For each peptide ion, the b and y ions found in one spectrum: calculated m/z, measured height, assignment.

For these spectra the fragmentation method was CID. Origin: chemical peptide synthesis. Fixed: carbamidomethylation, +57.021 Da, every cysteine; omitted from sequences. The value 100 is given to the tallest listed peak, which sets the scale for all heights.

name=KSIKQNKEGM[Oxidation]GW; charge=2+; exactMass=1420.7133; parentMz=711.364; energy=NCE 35
m/e, relative abundance, label
216.134, 3, b2
262.119, 7, y2
329.218, 6, b3
409.154, 8, y3
419.182, 1, y7++
457.313, 44, b4
466.175, 2, y4
483.211, 6, y8++
547.258, 10, y9++
580.808, 51, b10++
585.372, 7, b5
595.218, 9, y5
603.800, 15, y10++
609.319, 44, b11++
647.316, 100, y11++
699.415, 9, b6
723.313, 8, y6
827.510, 43, b7
837.356, 56, y7
956.552, 21, b8
965.415, 26, y8
1013.574, 5, b9
1093.510, 18, y9
1206.594, 9, y10
1293.626, 8, y11

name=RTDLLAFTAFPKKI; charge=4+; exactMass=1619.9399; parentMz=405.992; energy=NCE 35
m/e, relative abundance, label
130.102, 1, y3+++
132.102, 1, y1
162.453, 1, y4+++
187.095, 1, b3++
211.476, 1, y5+++
235.155, 1, y6+++
243.637, 1, b4++
258.156, 1, b2
260.197, 1, y2
268.837, 1, y7+++
300.179, 13, b5++
316.710, 1, y5++
317.860, 7, y8+++
335.698, 15, b6++
341.539, 15, y9+++
352.229, 1, y6++
373.183, 3, b3
379.234, 11, y10+++
388.292, 2, y3
409.232, 1, b7++
416.929, 1, y11+++
454.591, 1, b12+++
455.271, 1, y12+++
476.287, 25, y8++
485.345, 1, y4
486.267, 31, b4
495.274, 1, b9++
497.289, 1, b13+++
511.805, 100, y9++
568.347, 4, y10++
568.809, 4, b10++
599.351, 11, b5
624.889, 1, y11++
632.413, 1, y5
670.388, 2, b6
681.382, 1, b12++
682.403, 1, y12++
703.450, 1, y6
745.430, 1, b13++
804.498, 1, y7
817.457, 1, b7
951.566, 1, y8
989.541, 1, b9

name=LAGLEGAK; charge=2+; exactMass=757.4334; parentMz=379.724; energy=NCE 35
m/e, relative abundance, label
147.113, 1, y1
185.128, 30, b2
218.150, 1, y2
242.150, 2, b3
275.171, 2, y3
287.663, 1, y6++
323.182, 1, y7++
355.234, 2, b4
404.214, 5, y4
484.277, 1, b5
517.298, 2, y5
541.298, 1, b6
574.320, 100, y6
612.335, 1, b7
645.357, 19, y7

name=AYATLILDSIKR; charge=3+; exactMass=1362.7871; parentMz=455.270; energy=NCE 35
m/e, relative abundance, label
152.111, 1, y2++
175.119, 1, y1
235.108, 10, b2
252.169, 1, y4++
303.214, 1, y2
306.145, 2, b3
309.682, 1, y5++
366.224, 1, y6++
407.193, 1, b4
416.298, 1, y3
422.766, 3, y7++
479.308, 3, y8++
503.330, 1, y4
520.277, 1, b5
529.832, 15, y9++
565.351, 100, y10++
595.345, 1, b11++
618.357, 1, y5
633.361, 1, b6
646.882, 5, y11++
731.441, 1, y6
746.445, 1, b7
844.525, 1, y7
861.472, 1, b8
957.609, 1, y8